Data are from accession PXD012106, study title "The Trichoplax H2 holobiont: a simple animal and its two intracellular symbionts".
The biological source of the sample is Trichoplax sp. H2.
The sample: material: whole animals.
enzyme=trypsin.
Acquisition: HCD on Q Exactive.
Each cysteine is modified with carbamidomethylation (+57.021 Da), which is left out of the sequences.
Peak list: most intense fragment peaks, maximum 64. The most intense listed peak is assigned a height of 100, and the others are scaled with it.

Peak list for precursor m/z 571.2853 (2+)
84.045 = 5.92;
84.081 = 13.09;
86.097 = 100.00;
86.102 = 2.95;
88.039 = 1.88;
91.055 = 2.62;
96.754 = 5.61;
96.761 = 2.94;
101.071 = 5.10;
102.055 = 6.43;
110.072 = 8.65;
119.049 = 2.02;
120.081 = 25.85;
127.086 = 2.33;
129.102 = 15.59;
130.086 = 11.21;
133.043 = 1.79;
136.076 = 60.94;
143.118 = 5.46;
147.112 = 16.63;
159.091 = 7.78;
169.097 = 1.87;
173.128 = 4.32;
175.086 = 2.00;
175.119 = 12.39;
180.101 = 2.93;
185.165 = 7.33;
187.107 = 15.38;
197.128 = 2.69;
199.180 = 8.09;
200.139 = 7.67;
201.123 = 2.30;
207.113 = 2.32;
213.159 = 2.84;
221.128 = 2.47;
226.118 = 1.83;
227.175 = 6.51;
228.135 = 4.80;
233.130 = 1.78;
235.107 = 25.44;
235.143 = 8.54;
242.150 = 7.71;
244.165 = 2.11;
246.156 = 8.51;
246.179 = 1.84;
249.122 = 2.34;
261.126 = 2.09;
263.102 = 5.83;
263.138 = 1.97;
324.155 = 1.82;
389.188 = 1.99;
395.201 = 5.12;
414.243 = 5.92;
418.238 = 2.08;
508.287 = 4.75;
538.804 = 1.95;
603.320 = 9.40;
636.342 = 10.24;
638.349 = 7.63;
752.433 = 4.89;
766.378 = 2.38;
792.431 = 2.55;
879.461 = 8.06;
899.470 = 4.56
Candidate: DFSGVQIYGR (99%)
PTMs: none
Precursor mass error: -0.3 ppm
Source protein: Calponin-homology (CH) domain-containing protein (TRIADDRAFT_62084, B3SCS9)
Precursor neutral mass: 1140.556 Da
Order not shown by the fragments: D1-F2, G4-V5, Y8-G9
Ion assignments: 175.12 [y1], 395.20 [y3], 508.29 [y4], 636.34 [y5], 792.43 [y7], 879.46 [y8], 263.10 [b2], 88.04 [a1], 235.11 [a2], 200.14 [int(VQ-CO)], 228.14 [int(VQ)], 242.15 [int(QI)], 84.05 [imm. Q-NH3], 86.10 [imm. L/I], 101.07 [imm. Q], 120.08 [imm. F], 136.08 [imm. Y]